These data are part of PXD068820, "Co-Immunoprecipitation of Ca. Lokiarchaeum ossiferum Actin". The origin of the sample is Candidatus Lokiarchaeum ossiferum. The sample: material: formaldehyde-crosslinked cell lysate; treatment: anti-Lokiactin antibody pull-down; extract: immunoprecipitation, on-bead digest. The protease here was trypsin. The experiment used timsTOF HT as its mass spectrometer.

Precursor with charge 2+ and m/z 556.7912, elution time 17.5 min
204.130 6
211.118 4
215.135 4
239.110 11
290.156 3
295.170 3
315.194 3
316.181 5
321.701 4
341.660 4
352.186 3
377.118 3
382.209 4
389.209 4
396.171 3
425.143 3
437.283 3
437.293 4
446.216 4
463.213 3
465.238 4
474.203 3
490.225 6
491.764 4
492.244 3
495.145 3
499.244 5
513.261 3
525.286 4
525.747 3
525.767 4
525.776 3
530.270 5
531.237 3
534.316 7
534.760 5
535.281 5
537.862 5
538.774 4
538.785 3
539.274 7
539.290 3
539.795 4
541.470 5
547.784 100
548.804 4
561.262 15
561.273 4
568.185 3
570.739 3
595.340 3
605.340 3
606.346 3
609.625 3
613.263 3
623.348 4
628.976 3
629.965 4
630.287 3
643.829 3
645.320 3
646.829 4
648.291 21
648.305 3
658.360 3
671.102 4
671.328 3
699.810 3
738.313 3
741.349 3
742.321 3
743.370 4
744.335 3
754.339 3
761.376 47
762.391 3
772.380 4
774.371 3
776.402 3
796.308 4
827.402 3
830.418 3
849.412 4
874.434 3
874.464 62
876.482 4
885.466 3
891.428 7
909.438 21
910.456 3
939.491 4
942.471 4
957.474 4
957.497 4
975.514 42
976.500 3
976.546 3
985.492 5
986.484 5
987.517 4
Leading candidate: HTIISANGDGK, 99%
Formula: C46H77N15O17 | Monoisotopic mass: 1111.5622 Da | Explained intensity: 54% | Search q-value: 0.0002 | Protein match: Ferredoxin--NADP reductase (NEF87_004805, A0ABY6HYA4) | Protein positions: 324-334 | Organism: Candidatus Lokiarchaeum | Neutral mass: 1111.568 Da
Fragment ions: a2 = 211.118, b2 = 239.110, b9-H2O++ = 446.216, y5 = 490.225, p-H2O++ = 547.784, y6 = 561.262, b6-H2O = 605.340, b6 = 623.348, y7-H2O = 630.287, y7 = 648.291, y8-H2O = 743.370, y8 = 761.376, b8-H2O = 776.402, y9 = 874.464, b9-H2O = 891.428, b9 = 909.438, y10-H2O = 957.497, y10 = 975.514